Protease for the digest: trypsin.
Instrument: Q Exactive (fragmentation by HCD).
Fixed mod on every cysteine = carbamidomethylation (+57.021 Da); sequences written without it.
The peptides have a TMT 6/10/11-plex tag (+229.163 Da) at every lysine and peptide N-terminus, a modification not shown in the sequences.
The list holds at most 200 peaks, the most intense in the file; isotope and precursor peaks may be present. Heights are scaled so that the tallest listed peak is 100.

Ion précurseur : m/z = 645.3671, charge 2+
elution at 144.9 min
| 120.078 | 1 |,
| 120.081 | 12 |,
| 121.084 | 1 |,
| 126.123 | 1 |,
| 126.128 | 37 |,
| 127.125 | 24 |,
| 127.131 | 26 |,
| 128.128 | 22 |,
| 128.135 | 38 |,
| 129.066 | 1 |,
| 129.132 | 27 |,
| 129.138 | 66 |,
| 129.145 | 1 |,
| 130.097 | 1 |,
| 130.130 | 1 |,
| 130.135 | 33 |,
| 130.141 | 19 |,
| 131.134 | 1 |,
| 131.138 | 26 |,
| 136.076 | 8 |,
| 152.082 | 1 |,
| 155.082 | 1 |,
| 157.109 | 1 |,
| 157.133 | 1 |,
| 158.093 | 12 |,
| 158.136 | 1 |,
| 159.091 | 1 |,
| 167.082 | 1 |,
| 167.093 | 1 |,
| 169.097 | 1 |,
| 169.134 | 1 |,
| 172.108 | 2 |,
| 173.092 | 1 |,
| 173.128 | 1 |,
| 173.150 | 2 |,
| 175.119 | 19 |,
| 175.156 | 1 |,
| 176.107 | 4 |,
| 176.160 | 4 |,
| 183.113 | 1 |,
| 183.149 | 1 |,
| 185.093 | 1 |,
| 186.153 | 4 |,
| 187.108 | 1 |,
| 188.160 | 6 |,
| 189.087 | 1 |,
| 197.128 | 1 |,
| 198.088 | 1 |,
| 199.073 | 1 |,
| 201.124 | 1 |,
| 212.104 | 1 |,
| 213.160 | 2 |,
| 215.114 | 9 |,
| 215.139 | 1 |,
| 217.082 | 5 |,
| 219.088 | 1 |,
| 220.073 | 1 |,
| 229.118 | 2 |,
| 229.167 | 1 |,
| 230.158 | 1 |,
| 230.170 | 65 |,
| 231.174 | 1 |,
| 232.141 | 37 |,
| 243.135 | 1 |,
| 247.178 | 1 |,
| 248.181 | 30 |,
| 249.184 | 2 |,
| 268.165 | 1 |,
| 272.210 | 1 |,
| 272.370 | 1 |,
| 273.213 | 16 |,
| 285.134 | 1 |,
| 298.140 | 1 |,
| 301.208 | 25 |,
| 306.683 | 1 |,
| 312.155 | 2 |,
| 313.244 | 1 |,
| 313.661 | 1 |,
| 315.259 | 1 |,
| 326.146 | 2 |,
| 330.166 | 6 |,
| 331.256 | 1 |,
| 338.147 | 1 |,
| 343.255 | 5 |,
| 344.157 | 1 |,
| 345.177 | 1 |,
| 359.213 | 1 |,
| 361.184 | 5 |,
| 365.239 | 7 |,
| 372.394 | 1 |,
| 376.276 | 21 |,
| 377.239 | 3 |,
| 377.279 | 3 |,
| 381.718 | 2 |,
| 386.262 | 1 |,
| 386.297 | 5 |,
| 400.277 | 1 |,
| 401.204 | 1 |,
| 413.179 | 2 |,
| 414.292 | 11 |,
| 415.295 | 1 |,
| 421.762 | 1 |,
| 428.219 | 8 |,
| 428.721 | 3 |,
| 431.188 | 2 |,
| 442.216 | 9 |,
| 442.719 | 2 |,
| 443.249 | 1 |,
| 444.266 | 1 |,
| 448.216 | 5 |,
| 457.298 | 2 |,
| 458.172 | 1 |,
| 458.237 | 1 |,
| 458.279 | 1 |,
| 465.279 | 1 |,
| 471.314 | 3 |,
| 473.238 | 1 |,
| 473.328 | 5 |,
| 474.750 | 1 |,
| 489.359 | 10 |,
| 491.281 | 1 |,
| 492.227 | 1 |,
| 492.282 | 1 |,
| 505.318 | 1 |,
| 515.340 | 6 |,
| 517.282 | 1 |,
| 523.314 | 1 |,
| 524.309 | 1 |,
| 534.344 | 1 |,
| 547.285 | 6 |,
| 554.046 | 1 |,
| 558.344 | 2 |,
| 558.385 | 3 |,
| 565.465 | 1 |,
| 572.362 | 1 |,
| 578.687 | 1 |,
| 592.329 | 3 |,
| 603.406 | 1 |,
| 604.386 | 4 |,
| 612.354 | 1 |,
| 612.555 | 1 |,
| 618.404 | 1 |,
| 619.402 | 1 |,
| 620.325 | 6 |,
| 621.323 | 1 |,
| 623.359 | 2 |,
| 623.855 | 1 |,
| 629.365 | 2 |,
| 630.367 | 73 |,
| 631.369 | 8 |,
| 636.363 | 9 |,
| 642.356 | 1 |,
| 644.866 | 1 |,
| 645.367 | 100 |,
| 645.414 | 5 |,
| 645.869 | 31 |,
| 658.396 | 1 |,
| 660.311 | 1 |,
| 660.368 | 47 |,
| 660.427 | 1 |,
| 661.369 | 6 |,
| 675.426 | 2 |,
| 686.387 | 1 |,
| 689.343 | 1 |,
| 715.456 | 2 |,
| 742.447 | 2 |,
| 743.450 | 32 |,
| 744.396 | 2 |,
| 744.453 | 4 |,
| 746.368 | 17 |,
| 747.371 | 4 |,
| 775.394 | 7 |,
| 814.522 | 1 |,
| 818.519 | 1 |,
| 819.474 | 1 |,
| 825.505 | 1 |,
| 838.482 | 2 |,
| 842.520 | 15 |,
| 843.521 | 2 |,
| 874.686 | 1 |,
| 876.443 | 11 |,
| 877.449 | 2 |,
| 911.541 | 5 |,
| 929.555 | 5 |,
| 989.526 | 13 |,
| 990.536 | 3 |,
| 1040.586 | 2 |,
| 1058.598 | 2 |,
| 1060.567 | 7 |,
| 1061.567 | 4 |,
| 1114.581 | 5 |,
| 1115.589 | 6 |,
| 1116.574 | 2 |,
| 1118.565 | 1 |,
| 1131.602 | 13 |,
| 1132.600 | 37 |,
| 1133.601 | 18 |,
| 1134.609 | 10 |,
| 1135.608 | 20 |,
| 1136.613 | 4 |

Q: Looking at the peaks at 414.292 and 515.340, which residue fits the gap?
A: Peak-to-peak difference 101.048; matches threonine (T), residue mass 101.048.

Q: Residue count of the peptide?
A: Peptide length = 10 residues.

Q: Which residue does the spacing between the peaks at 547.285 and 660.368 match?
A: Gap of 113.083 observed, consistent with residue mass 113.084 for leucine or isoleucine (L/I).

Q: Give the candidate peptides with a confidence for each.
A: ALTDLVSEGR
Assignment confidence: 99%

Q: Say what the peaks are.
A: 175.119 [y1], 232.141 [y2], 361.184 [y3], 448.216 [y4], 547.285 [y5], 660.368 [y6], 775.394 [y7], 876.443 [y8], 989.526 [y9], 301.208 [b1], 414.292 [b2], 515.340 [b3], 630.367 [b4], 743.450 [b5], 842.520 [b6], 929.555 [b7], 1058.598 [b8], 157.109 [y1-18], 158.093 [y1-17], 215.114 [y2-17], 344.157 [y3-17], 431.188 [y4-17], 642.356 [y6-18], 612.354 [b4-18], 911.541 [b7-18], 1040.586 [b8-18], 273.213 [a1], 386.297 [a2], 715.456 [a5], 814.522 [a6], 636.363 [prec-18^2], 645.367 [prec^2], 169.097 [VS-18 internal], 187.108 [VS internal], 189.087 [TD-28 internal], 197.128 [LT-18 internal], 199.073 [TD-18 internal], 201.124 [DL-28 internal], 213.160 [LV internal], 215.139 [LT internal], 217.082 [TD internal], 229.118 [DL internal], 312.155 [LTD-18 internal], 330.166 [LTD internal], 443.249 [LTDL internal], 230.170 [intact tag], 126.123 [reporter], 126.128 [reporter], 127.125 [reporter], 127.131 [reporter], 128.128 [reporter], 128.135 [reporter], 129.132 [reporter], 129.138 [reporter], 129.145 [reporter], 130.130 [reporter], 130.135 [reporter], 130.141 [reporter], 131.134 [reporter], 131.138 [reporter], 231.174 [intact tag M+1], 415.295 [b2 M+1], 631.369 [b4 M+1], 645.869 [prec^2 M+1], 661.369 [y6 M+1], 744.453 [b5 M+1], 843.521 [b6 M+1], 877.449 [y8 M+1], 990.536 [y9 M+1]

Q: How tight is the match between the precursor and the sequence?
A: With a calculated m/z of 645.3668, the error comes to +0.5 ppm.

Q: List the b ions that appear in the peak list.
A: b1, b2, b3, b4, b5, b6, b7 and b8.

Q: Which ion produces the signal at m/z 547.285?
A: The ion y5 accounts for m/z 547.285: the last 5 residues (VSEGR), charge 1+.